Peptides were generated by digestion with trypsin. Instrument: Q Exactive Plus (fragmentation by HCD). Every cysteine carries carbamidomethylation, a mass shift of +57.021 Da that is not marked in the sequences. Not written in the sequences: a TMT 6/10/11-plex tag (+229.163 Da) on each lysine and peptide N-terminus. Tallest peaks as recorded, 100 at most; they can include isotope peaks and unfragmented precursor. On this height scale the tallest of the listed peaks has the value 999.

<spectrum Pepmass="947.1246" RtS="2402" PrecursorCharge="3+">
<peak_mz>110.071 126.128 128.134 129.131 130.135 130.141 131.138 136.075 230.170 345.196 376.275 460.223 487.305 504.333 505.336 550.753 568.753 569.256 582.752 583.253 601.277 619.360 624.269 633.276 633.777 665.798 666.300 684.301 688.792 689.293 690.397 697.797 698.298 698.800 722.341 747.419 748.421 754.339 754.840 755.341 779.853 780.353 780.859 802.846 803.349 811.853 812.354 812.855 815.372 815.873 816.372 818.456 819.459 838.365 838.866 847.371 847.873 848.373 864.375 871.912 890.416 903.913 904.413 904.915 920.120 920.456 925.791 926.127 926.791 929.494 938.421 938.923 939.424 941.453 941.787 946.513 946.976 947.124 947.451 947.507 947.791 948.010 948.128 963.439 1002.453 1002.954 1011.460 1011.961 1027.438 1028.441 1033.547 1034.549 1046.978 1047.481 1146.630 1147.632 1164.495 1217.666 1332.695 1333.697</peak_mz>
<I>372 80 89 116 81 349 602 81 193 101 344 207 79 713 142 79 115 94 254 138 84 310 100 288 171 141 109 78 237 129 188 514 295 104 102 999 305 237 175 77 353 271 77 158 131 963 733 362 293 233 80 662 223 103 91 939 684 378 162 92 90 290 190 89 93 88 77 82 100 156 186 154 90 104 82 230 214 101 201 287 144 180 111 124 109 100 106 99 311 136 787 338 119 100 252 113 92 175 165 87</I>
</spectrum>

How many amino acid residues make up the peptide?
Length: 21 residues.

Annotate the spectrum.
376.275 [y1], 504.333 [y2], 619.360 [y3], 690.397 [y4], 747.419 [y5], 818.456 [y6], 1033.547 [y8], 1146.630 [y9], 1217.666 [y10], 1332.695 [y11], 345.196 [b1], 460.223 [b2], 864.375 [b5], 1027.438 [b6], 1164.495 [b7], 582.752 [b7^2+], 633.276 [b8^2+], 697.797 [b9^2+], 754.339 [b10^2+], 811.853 [b11^2+], 847.371 [b12^2+], 903.913 [b13^2+], 1011.460 [b15^2+], 1046.978 [b16^2+], 487.305 [y2-NH3], 929.494 [y7-NH3], 963.439 [b6-CH4SO], 624.269 [b8-H2O^2+], 688.792 [b9-H2O^2+], 802.846 [b11-H2O^2+], 838.365 [b12-H2O^2+], 938.421 [b14-H2O^2+], 1002.453 [b15-H2O^2+], 925.791 [precursor-CH4SO^3+], 947.124 [precursor^3+], 110.071 [Imm-H], 136.075 [Imm-Y], 230.170 [tag ion], 126.128 [reporter ion], 128.134 [reporter ion], 129.131 [reporter ion], 130.135 [reporter ion], 130.141 [reporter ion], 131.138 [reporter ion], 505.336 [y2 isotope], 583.253 [b7^2+ isotope], 633.777 [b8^2+ isotope], 689.293 [b9-H2O^2+ isotope], 698.298 [b9^2+ isotope], 698.800 [b9^2+ 2nd isotope], 748.421 [y5 isotope], 754.840 [b10^2+ isotope], 755.341 [b10^2+ 2nd isotope], 803.349 [b11-H2O^2+ isotope], 812.354 [b11^2+ isotope], 812.855 [b11^2+ 2nd isotope], 819.459 [y6 isotope], 838.866 [b12-H2O^2+ isotope], 847.873 [b12^2+ isotope], 848.373 [b12^2+ 2nd isotope], 904.413 [b13^2+ isotope], 904.915 [b13^2+ 2nd isotope], 926.127 [precursor-CH4SO^3+ isotope], 938.923 [b14-H2O^2+ isotope], 939.424 [b14-H2O^2+ 2nd isotope], 947.451 [precursor^3+ isotope], 947.791 [precursor^3+ 2nd isotope], 948.128 [precursor^3+ 3rd isotope], 1002.954 [b15-H2O^2+ isotope], 1011.961 [b15^2+ isotope], 1028.441 [b6 isotope], 1034.549 [y8 isotope], 1047.481 [b16^2+ isotope], 1147.632 [y9 isotope], 1333.697 [y11 isotope]

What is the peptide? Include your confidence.
DDM[+15.9949]WAYHTELDALSQAGADQK, probability 99%